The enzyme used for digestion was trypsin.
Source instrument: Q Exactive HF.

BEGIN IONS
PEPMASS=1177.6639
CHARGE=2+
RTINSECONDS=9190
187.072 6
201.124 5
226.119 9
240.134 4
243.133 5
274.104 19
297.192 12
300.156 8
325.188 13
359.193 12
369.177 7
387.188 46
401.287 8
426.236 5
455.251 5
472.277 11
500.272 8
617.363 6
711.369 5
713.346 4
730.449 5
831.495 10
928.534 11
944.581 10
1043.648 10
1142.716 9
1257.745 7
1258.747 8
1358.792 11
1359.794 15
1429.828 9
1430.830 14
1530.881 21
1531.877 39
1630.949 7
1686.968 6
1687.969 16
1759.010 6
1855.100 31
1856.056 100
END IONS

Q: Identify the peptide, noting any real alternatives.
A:
1. LSGEIPAGVTATDVVLTITDLLR (confidence 99%)

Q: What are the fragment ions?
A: 201.12 (b2), 226.12 (internal-PAG), 240.13 (b3-H2O), 274.10 (internal-SGE), 300.16 (internal-GEI), 325.19 (internal-PAGV), 359.19 (a4), 369.18 (b4-H2O), 387.19 (b4), 401.29 (y3), 426.24 (internal-PAGVT), 472.28 (a5), 500.27 (b5), 617.36 (y5), 730.45 (y6), 831.50 (y7), 944.58 (y8), 1043.65 (y9), 1142.72 (y10), 1257.75 (y11), 1258.75 (y11 isotope), 1358.79 (y12), 1359.79 (y12 isotope), 1429.83 (y13), 1430.83 (y13 isotope), 1530.88 (y14), 1531.88 (y14 isotope), 1686.97 (y16)

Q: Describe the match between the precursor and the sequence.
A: The calculated m/z is 1177.6625, so the error is +1.2 ppm.

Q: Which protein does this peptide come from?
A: Aconitate hydratase (NMQ05_08455, A0ACD4BBD4, Microbacterium maritypicum), residues 265 to 287 (shared; other genes: 3).